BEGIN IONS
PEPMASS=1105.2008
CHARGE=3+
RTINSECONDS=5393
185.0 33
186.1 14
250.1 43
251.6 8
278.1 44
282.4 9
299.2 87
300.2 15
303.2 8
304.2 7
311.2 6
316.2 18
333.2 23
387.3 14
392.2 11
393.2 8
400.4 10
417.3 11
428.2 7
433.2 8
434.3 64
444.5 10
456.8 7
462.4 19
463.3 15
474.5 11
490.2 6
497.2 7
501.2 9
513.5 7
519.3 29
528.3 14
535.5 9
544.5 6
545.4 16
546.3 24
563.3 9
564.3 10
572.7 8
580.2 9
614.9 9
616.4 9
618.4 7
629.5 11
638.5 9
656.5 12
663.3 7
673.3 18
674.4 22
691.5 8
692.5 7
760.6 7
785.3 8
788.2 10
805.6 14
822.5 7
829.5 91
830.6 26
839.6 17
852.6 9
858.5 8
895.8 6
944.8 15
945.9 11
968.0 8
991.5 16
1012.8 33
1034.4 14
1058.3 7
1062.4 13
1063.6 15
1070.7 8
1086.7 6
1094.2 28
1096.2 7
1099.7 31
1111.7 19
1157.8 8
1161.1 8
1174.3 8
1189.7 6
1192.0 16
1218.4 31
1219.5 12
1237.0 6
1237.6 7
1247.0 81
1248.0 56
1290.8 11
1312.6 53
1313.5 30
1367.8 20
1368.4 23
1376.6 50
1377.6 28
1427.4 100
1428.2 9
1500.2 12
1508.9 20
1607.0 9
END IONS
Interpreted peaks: 333.2 = y2 +WK | 519.3 = y4 +GE | 618.4 = y5 +V | 829.5 = y7 +PN | 1376.6 = y12 | 895.8 = y16++ | 1012.8 = y18++ +FS | 1111.7 = y20++ +VV | 1161.1 = y21++ +V | 1189.7 = y22++ +G | 1218.4 = y23++ +G | 1247.0 = y24++ +G | 1312.6 = y25++ +M | 185.0 = b2 +LA | 299.2 = b3 +N | 563.3 = b5 +YT | 822.5 = b7 +QM | 497.2 = b10++ +GGG | 1290.8 = b13 +VVV | 316.2 = y2-NH3 | 1237.6 = y24-H2O++ | 546.3 = b5-NH3 | 673.3 = b6-H2O | 674.4 = b6-NH3 | 434.3 = a4 | 663.3 = a6 | 462.4 = y3 or b4 | 830.6 = y7 iso1 | 1377.6 = y12 iso1
Peptide candidates:
1. LANYTQMGGGVVVFSLDGKGPYDDPNVGEWK [99%]
Molecular formula: C149H221N37O47S | Mass error: +1.3 ppm | Share of listed intensity explained: 45% | Backbone bonds with an ion: 16 of 30 | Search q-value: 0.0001 | Neutral mass: 3312.581 Da | Order not fixed by the main ion series: L1-A2, Y4-T5, F14-S15, L16-K19, G20-D24, P25-N26, G28-E29, W30-K31

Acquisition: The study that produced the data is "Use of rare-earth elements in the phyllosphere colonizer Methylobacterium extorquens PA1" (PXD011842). Source organism: Methylorubrum extorquens PA1. The digest was prepared with trypsin. Recorded with HCD fragmentation (instrument: Orbitrap Fusion). Low-resolution MS/MS; allow 0.5 m/z on fragment masses.